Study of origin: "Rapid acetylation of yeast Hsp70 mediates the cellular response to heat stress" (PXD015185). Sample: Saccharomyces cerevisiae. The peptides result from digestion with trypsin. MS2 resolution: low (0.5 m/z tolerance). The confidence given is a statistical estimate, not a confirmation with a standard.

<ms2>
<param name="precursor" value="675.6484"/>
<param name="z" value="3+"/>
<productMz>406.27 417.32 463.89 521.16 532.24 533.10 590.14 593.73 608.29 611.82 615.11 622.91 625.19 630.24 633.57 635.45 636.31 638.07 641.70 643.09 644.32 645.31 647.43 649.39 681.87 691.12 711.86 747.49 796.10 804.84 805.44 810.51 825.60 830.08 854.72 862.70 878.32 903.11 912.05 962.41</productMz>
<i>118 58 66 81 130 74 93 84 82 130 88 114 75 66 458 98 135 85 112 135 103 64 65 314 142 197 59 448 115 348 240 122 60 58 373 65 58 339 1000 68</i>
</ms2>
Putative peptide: TTDVDLNSDGKKDN[Deamidated]DTSAK
Certainty: moderate
Competing matches: TTDVDLN[Deamidated]SDGKKDNDTSAK - very low
Protein match: Ubiquitin-binding protein CUE5 (CUE5, Q08412)
Residues: 29-47
Protein's organism: Saccharomyces cerevisiae
What each peak is (best match):
- 406.27: y4
- 417.32: b4
- 521.16: y5
- 532.24: b5
- 590.14: y11^2
- 633.57: y12^2
- 636.31: y6
- 638.07: b12^2
- 681.87: y13-H2O^2
- 691.12: y13^2
- 747.49: y14^2
- 796.10: y15-H2O^2
- 804.84: y15^2
- 810.51: b15^2
- 854.72: y16^2
- 903.11: y17-H2O^2
- 912.05: y17^2
- 962.41: y18^2